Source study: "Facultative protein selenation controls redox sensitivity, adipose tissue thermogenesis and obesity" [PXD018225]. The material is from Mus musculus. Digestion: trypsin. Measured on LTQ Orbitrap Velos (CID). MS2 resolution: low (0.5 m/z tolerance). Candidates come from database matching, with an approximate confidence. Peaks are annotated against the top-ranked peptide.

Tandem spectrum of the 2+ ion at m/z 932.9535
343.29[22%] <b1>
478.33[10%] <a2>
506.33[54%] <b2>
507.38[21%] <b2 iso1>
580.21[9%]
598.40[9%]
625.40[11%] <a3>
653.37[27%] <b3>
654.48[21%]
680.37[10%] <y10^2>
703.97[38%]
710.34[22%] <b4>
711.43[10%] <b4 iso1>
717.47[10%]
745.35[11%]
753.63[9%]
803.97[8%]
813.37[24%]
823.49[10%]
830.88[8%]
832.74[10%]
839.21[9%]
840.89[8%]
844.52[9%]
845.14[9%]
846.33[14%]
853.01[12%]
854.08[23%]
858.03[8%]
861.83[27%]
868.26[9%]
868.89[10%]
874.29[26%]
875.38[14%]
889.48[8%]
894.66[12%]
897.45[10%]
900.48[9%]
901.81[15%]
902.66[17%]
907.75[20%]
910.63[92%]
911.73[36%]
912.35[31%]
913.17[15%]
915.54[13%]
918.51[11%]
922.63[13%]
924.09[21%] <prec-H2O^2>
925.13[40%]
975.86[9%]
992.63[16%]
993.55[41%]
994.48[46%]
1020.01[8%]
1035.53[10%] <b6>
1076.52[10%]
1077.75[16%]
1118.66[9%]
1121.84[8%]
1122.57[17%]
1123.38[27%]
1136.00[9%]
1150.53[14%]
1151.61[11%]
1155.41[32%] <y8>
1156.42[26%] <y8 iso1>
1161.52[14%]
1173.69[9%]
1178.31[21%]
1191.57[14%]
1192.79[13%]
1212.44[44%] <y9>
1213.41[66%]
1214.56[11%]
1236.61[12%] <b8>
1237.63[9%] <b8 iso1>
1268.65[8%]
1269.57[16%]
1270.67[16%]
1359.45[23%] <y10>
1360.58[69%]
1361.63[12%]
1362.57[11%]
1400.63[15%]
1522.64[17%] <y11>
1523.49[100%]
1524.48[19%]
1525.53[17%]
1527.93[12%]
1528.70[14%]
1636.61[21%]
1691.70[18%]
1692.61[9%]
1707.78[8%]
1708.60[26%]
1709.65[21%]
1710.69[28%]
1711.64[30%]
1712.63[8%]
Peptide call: [TMT6plex]-LYFGPC[Nethylmaleimide]NSYQYR
Conf.: highly likely, 90%
PTMs: a TMT 6/10/11-plex tag on the N-terminus and N-ethylmaleimide on C6
Bond coverage: 6 of 11
Taxon: Mus musculus
Order taken from the database: P5-C6, N7-S8, Y9-R12